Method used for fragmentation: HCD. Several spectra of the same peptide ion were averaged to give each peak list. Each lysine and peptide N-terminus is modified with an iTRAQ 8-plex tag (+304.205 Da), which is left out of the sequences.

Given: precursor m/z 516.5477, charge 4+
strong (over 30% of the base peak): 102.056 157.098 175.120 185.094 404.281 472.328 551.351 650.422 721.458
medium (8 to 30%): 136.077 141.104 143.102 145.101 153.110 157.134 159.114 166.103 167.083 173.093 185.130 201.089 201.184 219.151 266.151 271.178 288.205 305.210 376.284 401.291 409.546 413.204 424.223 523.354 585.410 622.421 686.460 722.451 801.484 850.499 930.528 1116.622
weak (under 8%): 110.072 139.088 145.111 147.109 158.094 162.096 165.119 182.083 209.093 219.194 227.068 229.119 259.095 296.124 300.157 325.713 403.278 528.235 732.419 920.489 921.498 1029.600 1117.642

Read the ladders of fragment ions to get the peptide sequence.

The precursor has m/z 516.5477 and charge 4+, which gives a neutral mass of 2062.162 Da.

From a start of water plus a proton (19.018), the y ions read from the C-terminal end:
y1 175.120: +156.102 = R
y2 288.205: +113.085 = L/I
y3 401.291: +113.086 = L/I
y4 472.328: +71.037 = A
y5 585.410: +113.082 = L/I
y6 686.460: +101.050 = T
y7 801.484: +115.024 = D
y8 930.528: +129.044 = E
y9 1029.600: +99.072 = V
y10 1116.622: +87.022 = S
Last y ion to MH+: 946.55 = an unread stretch

With a proton (1.007) as the starting point, the b ladder from the N-terminus reads:
b1 404.281: +403.274 = V with the terminal +304.21
b2 551.351: +147.070 = F
b3 650.422: +99.071 = V
b4 721.458: +71.036 = A
b5 850.499: +129.041 = E

Across the two ladders, b 850.499 to the complement of y 1116.622: 97.06 = P

Sequence matched: VFVAEPSVEDTIAILR (theoretical mass 2062.162 Da). The ladders do not distinguish L from I.

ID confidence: very strong
Matched peaks:
* 102.06 = imm(E)
* 157.10 = int(PS-CO)
* 157.13 = int(IA-CO)
* 158.09 = y1-NH3
* 167.08 = int(PS-H2O)
* 173.09 = int(AE-CO)
* 175.12 = y1
* 185.09 = int(PS)
* 185.13 = int(IA)
* 201.09 = int(AE)
* 229.12 = int(VE)
* 271.18 = y2-NH3
* 288.21 = y2
* 300.16 = int(VAE)
* 305.21 = cleaved tag
* 376.28 = a1
* 401.29 = y3
* 404.28 = b1
* 413.20 = int(EPSV)
* 472.33 = y4
* 523.35 = a2
* 528.24 = int(PSVED)
* 551.35 = b2
* 585.41 = y5
* 622.42 = a3
* 650.42 = b3
* 686.46 = y6
* 721.46 = b4
* 722.45 = b4 isotope
* 801.48 = y7
* 850.50 = b5
* 930.53 = y8
* 1029.60 = y9
* 1116.62 = y10
* 1117.64 = y10 isotope